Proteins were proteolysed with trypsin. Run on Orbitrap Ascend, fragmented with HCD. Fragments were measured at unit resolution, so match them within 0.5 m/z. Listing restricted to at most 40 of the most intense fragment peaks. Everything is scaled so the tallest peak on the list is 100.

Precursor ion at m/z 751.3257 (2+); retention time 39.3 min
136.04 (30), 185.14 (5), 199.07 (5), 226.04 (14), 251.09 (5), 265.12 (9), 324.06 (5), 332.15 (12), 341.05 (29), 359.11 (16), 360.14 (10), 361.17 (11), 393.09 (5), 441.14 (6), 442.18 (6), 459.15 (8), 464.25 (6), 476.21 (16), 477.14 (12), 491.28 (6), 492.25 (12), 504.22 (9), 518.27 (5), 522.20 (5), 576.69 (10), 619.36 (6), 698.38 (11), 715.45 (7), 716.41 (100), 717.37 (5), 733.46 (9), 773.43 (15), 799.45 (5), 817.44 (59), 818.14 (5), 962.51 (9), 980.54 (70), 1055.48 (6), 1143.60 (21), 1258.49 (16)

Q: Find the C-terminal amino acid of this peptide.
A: R (arginine).

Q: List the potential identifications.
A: ENDYYTPTGEFR[+10.0083]
Estimated confidence: confident, 99%
Next best: none close

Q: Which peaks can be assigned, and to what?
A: imm Y 136.04, y1 185.14, b2-18 226.04, y2 332.15, b3-18 341.05, b3 359.11, b4-18 504.22, y4 518.27, b4 522.20, y5 619.36, y6-18 698.38, y6 716.41, y6 M+1 717.37, y7-18 799.45, y7 817.44, y8-18 962.51, y8 980.54, y9 1143.60, y10 1258.49

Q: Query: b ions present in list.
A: b3 and b4.

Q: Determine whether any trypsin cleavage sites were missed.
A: None present.

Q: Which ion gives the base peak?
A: The ion at m/z 716.41 is y6, corresponding to the last 6 residues (PTGEFR), charge 1+.